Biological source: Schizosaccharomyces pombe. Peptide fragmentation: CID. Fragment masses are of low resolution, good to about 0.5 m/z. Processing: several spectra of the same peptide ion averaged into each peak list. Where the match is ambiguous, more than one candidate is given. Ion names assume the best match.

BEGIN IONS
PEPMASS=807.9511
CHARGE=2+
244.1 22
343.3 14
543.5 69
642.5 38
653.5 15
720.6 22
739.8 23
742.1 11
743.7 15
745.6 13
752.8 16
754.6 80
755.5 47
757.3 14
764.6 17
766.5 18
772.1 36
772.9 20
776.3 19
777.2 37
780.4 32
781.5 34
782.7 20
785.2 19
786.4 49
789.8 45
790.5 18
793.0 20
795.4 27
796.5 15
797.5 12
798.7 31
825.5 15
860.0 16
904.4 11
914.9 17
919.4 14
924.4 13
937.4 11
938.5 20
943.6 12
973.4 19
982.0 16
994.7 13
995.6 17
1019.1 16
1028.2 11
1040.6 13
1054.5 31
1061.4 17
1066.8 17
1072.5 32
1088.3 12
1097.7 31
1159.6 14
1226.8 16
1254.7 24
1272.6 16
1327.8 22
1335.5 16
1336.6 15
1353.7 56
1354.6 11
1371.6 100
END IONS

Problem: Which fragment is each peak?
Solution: 244.1 y2 +PK, 343.3 y3 +V, 543.5 y5 +SL, 642.5 y6 +V, 755.5 y7 +I, 1097.7 y10 +DNL, 1226.8 y11 +E, 1327.8 y12 +T, 764.6 y14(2+) +SL, 973.4 b9, 1072.5 b10 +V, 1159.6 b11 +S, 1272.6 b12 +L, 1371.6 b13 +V, 1054.5 b10-18, 1254.7 b12-18, 1353.7 b13-18, 798.7 parent-18(2+), 1354.6 b13-18+i

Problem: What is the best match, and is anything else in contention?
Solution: SSLTEDNLIVSLVPK
Confidence in the match: 0.99

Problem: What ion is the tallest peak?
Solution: The peak at m/z 1371.6 comes from b13, that is, the first 13 residues (SSLTEDNLIVSLV), charge 1+.

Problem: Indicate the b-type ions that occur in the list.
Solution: b9, b10, b11, b12 and b13.

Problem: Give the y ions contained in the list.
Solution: y2, y3, y5, y6, y7, y10, y11, y12 and y14.

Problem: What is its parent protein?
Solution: Probable Rho-GTPase-activating protein 9 (rga9, Q9UUJ3), residues 425 to 439.